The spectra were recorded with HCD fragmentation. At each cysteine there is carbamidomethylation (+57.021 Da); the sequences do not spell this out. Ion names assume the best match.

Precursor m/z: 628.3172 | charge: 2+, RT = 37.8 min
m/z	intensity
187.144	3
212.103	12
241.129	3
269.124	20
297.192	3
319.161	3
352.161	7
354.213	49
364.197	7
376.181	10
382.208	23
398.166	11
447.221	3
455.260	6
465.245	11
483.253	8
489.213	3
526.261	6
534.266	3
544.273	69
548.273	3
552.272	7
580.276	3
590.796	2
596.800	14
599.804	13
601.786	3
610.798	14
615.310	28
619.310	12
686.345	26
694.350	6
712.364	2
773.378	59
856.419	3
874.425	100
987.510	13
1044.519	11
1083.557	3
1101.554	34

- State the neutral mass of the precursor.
  The calculation (m/z − 1.00728) × 2 returns 1254.620 Da.

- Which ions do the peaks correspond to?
  212.103 [b3] | 241.129 [a4] | 269.124 [b4] | 319.161 [y3] | 354.213 [a5] | 364.197 [b5-H2O] | 376.181 [y4] | 382.208 [b5] | 398.166 [int(PAGGD)] | 447.221 [y5] | 455.260 [a6] | 465.245 [b6-H2O] | 483.253 [b6] | 526.261 [y6-H2O] | 544.273 [y6] | 552.272 [b7-H2O] | 590.796 [y14-H2O(2+)] | 599.804 [y14(2+)] | 615.310 [y7] | 619.310 [parent-H2O(2+)] | 686.345 [y8] | 694.350 [b9-H2O] | 712.364 [b9] | 773.378 [y9] | 856.419 [y10-H2O] | 874.425 [y10] | 987.510 [y11] | 1101.554 [y13]

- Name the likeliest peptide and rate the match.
  GPGGLTSAAPAGGDK
Probability: 0.99
Other contenders: none found

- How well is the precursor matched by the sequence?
  Error -0.5 ppm vs. calculated m/z 628.3175.